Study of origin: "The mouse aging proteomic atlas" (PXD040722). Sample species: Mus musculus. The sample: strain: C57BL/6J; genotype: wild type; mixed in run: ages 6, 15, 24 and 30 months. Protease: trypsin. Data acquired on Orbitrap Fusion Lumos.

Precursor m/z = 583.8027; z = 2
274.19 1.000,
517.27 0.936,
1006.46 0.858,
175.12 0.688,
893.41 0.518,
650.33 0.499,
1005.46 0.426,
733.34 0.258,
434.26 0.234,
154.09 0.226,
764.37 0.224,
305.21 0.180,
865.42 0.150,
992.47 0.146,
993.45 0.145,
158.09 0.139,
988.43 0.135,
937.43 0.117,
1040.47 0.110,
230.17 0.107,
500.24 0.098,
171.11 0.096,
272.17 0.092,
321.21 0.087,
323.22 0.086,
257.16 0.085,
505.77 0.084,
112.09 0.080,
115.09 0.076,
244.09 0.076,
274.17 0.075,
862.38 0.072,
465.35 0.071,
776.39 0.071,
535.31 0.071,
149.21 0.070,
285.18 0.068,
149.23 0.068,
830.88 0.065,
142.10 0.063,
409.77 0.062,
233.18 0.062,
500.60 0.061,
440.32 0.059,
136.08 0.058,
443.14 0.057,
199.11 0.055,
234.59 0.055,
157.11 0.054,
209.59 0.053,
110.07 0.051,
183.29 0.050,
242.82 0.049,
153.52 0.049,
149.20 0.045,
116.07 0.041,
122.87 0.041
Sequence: [TMTpro]-ETDNEVR (near certain, 99%)
PTMs: a TMTpro tag on the N-terminus; Monoisotopic mass: 1165.5900 Da; Mass error: +0.8 ppm; Cleavages seen: 6 of 6; Protein match: NEDD4-like E3 ubiquitin-protein ligase WWP1 (Wwp1, Q8BZZ3); Species: Mus musculus; Observed mass: 1165.591 Da; Residues whose order the peaks leave open: none
Fragment ions: 112.09 is immonium R-NH3 | 157.11 is y(1)-H2O | 158.09 is y(1)-NH3 | 175.12 is y(1) | 244.09 is int(NE) | 257.16 is y(2)-NH3 | 274.19 is y(2) | 305.21 is tag ion | 434.26 is b(1) | 500.24 is y(4)-NH3 | 517.27 is y(4) | 535.31 is b(2) | 650.33 is b(3) | 733.34 is y(6) | 764.37 is b(4) | 865.42 is a(5) | 893.41 is b(5)